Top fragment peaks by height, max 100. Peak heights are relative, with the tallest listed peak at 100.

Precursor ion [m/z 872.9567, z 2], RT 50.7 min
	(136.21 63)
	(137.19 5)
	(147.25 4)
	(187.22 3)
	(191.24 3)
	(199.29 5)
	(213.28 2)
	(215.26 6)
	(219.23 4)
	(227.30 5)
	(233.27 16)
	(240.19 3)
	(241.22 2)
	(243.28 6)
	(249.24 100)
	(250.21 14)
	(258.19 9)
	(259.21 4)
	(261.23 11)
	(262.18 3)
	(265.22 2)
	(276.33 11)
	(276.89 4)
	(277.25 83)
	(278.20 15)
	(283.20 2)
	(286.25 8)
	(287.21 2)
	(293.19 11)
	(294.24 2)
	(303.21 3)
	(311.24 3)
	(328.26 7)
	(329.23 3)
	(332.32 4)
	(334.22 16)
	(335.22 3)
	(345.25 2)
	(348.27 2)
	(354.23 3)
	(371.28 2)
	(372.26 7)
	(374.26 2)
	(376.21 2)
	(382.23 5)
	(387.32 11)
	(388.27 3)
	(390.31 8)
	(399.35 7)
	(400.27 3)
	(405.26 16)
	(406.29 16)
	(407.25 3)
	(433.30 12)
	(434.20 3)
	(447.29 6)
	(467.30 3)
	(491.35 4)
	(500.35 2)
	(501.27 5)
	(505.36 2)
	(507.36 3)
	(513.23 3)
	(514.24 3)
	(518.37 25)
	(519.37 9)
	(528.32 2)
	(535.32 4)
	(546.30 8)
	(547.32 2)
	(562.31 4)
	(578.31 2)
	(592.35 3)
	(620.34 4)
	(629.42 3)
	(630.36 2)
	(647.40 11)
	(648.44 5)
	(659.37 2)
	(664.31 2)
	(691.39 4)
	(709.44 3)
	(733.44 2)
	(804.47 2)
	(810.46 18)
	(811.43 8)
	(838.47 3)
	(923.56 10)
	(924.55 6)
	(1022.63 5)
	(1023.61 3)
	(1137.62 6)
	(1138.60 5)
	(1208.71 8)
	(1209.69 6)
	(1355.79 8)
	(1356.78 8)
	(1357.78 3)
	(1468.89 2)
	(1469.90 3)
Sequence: YLIFADVIYELEEK (high)
Modifications: none | Calculated mass: 1743.8971 Da | Precursor mass error: +1.0 ppm | Bond coverage: 12 of 13 | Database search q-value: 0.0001 | Source protein: Pentatricopeptide repeat-containing protein 2, mitochondrial (LOC552071, A0A7M7GLW3) | Residues: 294-307 | Measured neutral mass: 1743.899 Da | Stretches of unproven order: Y1-L2
Fragment matches:
m/z 147.25: y1
m/z 249.24: a2
m/z 258.19: y2-H2O
m/z 276.33: y2
m/z 277.25: b2
m/z 372.26: b3-H2O
m/z 387.32: y3-H2O
m/z 390.31: b3
m/z 405.26: y3
m/z 500.35: y4-H2O
m/z 518.37: y4
m/z 629.42: y5-H2O
m/z 647.40: y5
m/z 648.44: y5 isotope
m/z 804.47: b7-H2O
m/z 810.46: y6
m/z 811.43: y6 isotope
m/z 923.56: y7
m/z 924.55: y7 isotope
m/z 1022.63: y8
m/z 1023.61: y8 isotope
m/z 1137.62: y9
m/z 1138.60: y9 isotope
m/z 1208.71: y10
m/z 1355.79: y11
m/z 1356.78: y11 isotope
m/z 1468.89: y12
m/z 1469.90: b12

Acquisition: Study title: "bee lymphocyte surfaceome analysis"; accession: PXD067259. This sample is of Apis mellifera origin. Recorded for this sample: material: hemocytes; extract: cell-surface tryptic shaving peptides. Protease used: trypsin. Note that the data were acquired on Orbitrap Exploris 240 with HCD fragmentation. Fragments were measured at unit resolution, so match them within 0.5 m/z.